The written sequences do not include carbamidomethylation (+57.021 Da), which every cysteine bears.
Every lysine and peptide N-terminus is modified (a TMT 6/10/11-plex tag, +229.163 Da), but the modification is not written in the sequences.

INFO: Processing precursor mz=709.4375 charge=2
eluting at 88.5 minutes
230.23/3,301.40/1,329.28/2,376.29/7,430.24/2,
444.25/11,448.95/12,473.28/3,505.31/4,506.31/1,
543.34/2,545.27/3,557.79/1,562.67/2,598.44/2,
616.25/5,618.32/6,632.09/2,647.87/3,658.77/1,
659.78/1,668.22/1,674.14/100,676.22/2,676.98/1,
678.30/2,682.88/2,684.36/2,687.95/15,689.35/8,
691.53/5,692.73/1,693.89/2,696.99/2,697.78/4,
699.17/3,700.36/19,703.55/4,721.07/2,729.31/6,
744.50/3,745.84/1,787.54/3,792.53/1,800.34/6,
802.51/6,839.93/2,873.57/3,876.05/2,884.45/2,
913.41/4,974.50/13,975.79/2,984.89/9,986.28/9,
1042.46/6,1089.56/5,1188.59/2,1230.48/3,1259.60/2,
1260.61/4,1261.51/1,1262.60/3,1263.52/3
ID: VDTALALEK
Confidence in the match: 99%
Elemental formula: C58[13C]8H114N12[15N]2O19 | Mass error: +0.8 ppm | Cleavages seen: 8 of 8 | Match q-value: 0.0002 | Taxon: Mus musculus | Observed mass: 1416.860 Da
Fragment matches:
  329.28 b1
  376.29 y1
  444.25 b2
  505.31 y2
  506.31 y2 13C
  545.27 b3
  616.25 b4
  618.32 y3
  689.35 y4
  700.36 precursor-H2O^2
  729.31 b5
  800.34 b6
  802.51 y5
  873.57 y6
  913.41 b7
  974.50 y7
  1042.46 b8
  1089.56 y8

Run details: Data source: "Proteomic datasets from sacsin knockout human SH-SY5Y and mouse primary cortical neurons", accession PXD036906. Derived from Mus musculus. Protease: trypsin. The peptide ions were fragmented by CID. Fragment masses are of low resolution, good to about 0.5 m/z.